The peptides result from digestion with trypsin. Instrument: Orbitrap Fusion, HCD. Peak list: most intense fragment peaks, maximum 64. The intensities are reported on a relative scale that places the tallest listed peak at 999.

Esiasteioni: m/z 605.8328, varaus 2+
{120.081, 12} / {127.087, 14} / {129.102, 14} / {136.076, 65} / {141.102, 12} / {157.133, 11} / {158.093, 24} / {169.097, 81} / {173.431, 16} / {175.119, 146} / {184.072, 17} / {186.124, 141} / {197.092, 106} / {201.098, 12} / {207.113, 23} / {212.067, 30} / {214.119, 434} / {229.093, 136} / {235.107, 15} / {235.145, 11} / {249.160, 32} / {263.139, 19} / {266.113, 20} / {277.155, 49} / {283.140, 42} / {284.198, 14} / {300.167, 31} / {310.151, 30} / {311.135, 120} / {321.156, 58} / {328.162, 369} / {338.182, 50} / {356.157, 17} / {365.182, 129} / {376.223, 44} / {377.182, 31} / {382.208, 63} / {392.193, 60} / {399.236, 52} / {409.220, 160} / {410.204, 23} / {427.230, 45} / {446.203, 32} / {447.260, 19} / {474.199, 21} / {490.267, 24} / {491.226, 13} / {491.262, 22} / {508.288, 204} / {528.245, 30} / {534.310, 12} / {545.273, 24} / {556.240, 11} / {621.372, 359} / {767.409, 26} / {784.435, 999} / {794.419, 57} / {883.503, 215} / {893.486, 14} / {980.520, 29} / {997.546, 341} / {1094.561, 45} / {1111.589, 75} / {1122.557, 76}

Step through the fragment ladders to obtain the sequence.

The precursor has m/z 605.8328 and charge 2+, which gives a neutral mass of 1209.651 Da.

y-ion series, C-terminus onward, starting at 19.018 (water plus a proton):
y1 175.119: +156.101 = R
y2 338.182: +163.063 = Y
y3 409.220: +71.038 = A
y4 508.288: +99.068 = V
y5 621.372: +113.084 = L/I
y6 784.435: +163.063 = Y
y7 883.503: +99.068 = V
y8 997.546: +114.043 = N
y9 1111.589: +114.043 = N
Last y -> MH+ (whole peptide): 99.07 = V

Stepping through the b ions from the N-terminus, beginning from a proton (1.007):
b2 214.119: +213.112 = a gap that may be G + R, or N + V (this step gives no order)
b3 328.162: +114.043 = N
b4 427.230: +99.068 = V

The matched peptide is VNNVYLVAYR, calculated mass 1209.651 Da. These steps cannot tell L from I.

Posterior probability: 0.99
Peaks accounted for: immonium Y 136.076, y1-NH3 158.093, y1 175.119, a2 186.124, b2-NH3 197.092, int. NN-CO 201.098, int. AY-CO 207.113, b2 214.119, int. NN 229.093, int. AY 235.107, int. VY-CO 235.145, int. YL-CO 249.160, int. VY 263.139, int. YL 277.155, int. LVA 284.198, a3 300.167, b3-H2O 310.151, b3-NH3 311.135, y2-NH3 321.156, b3 328.162, y2 338.182, int. VYL 376.223, int. NVY 377.182, y3-NH3 392.193, a4 399.236, y3 409.220, b4-NH3 410.204, b4 427.230, int. YLVA 447.260, int. NVYL 490.267, int. NNVY 491.226, y4-NH3 491.262, y4 508.288, y5 621.372, y6-NH3 767.409, y6 784.435, y7 883.503, y8-NH3 980.520, y8 997.546, y9-NH3 1094.561, y9 1111.589